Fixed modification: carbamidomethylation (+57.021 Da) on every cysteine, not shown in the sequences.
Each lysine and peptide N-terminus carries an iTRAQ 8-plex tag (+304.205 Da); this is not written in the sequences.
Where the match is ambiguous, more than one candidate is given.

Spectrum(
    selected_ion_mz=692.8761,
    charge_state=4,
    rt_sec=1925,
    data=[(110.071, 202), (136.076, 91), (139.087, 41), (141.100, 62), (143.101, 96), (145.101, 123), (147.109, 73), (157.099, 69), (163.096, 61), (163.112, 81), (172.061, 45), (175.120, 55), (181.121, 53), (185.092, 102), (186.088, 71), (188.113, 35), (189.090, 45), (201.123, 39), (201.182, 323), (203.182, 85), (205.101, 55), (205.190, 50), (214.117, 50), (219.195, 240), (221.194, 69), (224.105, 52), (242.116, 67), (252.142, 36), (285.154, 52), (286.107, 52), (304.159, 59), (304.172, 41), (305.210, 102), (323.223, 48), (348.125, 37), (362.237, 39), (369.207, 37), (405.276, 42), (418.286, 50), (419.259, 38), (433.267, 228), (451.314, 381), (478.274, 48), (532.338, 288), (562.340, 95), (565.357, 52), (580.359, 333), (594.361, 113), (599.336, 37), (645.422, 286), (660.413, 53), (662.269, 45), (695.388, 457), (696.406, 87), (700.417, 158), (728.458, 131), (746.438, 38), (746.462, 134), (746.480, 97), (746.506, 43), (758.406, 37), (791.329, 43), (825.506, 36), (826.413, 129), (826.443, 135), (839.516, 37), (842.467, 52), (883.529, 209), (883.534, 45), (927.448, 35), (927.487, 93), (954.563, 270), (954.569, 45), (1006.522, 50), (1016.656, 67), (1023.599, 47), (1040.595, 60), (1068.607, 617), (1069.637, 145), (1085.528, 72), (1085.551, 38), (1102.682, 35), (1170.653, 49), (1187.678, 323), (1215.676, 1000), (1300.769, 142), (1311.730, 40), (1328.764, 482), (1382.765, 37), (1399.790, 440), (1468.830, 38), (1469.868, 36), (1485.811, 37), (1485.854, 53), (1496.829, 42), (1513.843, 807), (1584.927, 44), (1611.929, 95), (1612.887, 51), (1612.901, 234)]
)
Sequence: GAVLTHANFIANVAGTTMDEK
Match confidence: secure, 99%
PTMs: only the fixed ones
Molecular formula: C107[13C]14H198N32[15N]2O37S
Theoretical neutral mass: 2767.4788 Da
Mass error: -1.3 ppm
Matched intensity: 64%
Cleavages seen: 19 of 20
Measured neutral mass: 2767.475 Da
Residues the ladder does not order: G15-T16
What each peak is: immonium H at 110.071, AN internal at 186.088, NV internal at 214.117, ANV internal at 285.154, cleaved tag at 305.210, b1 at 362.237, a2 at 405.276, b2 at 433.267, y1 at 451.314, b3 at 532.338, y2-H2O at 562.340, y2 at 580.359, b9-H2O²⁺ at 599.336, b4 at 645.422, y3 at 695.388, b11²⁺ at 700.417, b5-H2O at 728.458, b5 at 746.480, y4 at 826.443, b14²⁺ at 842.467, b6 at 883.529, y5 at 927.487, b7 at 954.569, b8 at 1068.607, y7 at 1085.551, a9 at 1187.678, b9 at 1215.676, a10 at 1300.769, b10-NH3 at 1311.730, b10 at 1328.764, b11-NH3 at 1382.765, b11 at 1399.790, a12 at 1485.854, b12-NH3 at 1496.829, b12 at 1513.843, b13 at 1612.901

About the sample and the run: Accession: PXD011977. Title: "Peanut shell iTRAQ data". The biological material was derived from Arachis hypogaea. Sample conditions: run type: fraction series; material: shell; extract: high-pH reversed-phase peptide fraction; itraq channels: mixed treatment conditions. The peptides result from digestion with trypsin. The instrument used was TripleTOF 5600.